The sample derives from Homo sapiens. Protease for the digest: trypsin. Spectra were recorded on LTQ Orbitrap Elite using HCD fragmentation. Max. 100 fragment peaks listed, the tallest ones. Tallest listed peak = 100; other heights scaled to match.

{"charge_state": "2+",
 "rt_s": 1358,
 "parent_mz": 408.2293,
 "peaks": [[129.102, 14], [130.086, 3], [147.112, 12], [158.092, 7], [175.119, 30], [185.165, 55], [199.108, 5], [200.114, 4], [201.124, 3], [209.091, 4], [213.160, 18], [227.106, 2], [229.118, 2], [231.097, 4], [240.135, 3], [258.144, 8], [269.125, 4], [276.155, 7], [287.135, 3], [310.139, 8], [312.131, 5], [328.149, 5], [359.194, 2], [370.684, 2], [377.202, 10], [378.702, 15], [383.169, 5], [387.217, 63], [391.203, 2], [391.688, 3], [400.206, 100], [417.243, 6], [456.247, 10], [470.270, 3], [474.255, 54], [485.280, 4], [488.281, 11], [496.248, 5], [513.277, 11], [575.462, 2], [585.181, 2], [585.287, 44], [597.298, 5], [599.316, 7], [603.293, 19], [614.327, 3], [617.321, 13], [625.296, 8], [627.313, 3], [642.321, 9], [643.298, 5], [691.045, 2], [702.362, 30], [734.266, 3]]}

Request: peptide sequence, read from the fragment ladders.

The precursor ion (m/z 408.2293, charge 2+) has a neutral mass of 814.444 Da.

The y ions, taken from the C-terminus, build up from water plus a proton (19.018):
y1 147.112: +128.094 = K
y2 276.155: +129.043 = E
y3 377.202: +101.047 = T
y4 474.255: +97.053 = P
y5 603.293: +129.038 = E
y6 702.362: +99.069 = V
Remaining mass between the last y ion and MH+: 113.09 = L/I

Sequence matched: IVEPTEK (theoretical mass 814.444 Da). These steps cannot tell L from I.

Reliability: 99%
Ion assignments: a2+ 185.17, y4+ 474.26, y5-H2O+ 585.29, y6+ 702.36, y5+ 603.29, b2+ 213.16, y1-H2O+ 129.10, y1+ 147.11, y4-H2O+ 456.25, y3+ 377.20, internal EPT-H2O 310.14, y2-H2O+ 258.14, y2+ 276.16, internal EPT 328.15, internal PT 199.11, internal TE 231.10, y1-NH3+ 130.09, y4-NH3++ 229.12, y3-H2O+ 359.19